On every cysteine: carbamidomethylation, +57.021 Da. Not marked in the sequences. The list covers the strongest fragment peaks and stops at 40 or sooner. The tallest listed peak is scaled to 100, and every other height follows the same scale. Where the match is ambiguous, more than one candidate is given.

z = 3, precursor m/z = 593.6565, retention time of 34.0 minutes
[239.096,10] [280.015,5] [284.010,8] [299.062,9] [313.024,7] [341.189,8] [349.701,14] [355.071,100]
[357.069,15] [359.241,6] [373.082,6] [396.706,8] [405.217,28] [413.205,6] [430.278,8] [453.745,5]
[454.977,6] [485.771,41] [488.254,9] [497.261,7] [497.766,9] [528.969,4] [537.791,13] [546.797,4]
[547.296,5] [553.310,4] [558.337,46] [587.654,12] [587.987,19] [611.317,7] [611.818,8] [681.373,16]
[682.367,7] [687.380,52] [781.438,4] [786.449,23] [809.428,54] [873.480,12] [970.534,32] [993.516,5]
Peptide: APRVEQQPSVEGAAALR
Estimated probability: 0.99
Close rivals: none found
Modifications: none
Formula: C75H127N25O25
Calculated monoisotopic mass: 1777.9435 Da
Share of listed intensity explained: 70%
Bond coverage: 9 of 16
From protein: Fanconi anemia core complex-associated protein 20 (FAAP20, Q6NZ36)
Organism: Homo sapiens
Annotated peaks: b6++ (341.189) | y3 (359.241) | b7-NH3++ (396.706) | b7++ (405.217) | internal-PSVE (413.205) | y4 (430.278) | b8++ (453.745) | y10++ (485.771) | b9-H2O++ (488.254) | b9++ (497.261) | b9++ isotope (497.766) | b10-H2O++ (537.791) | b10++ (546.797) | b10++ isotope (547.296) | b5 (553.310) | y6 (558.337) | precursor-H2O+++ (587.654) | precursor-H2O+++ isotope (587.987) | b11++ (611.317) | b11++ isotope (611.818) | b6 (681.373) | y7 (687.380) | a7 (781.438) | y8 (786.449) | b7 (809.428) | y9 (873.480) | y10 (970.534) | b9 (993.516)

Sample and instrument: Sample from Homo sapiens. Proteins were digested with trypsin. The data were collected using HCD fragmentation.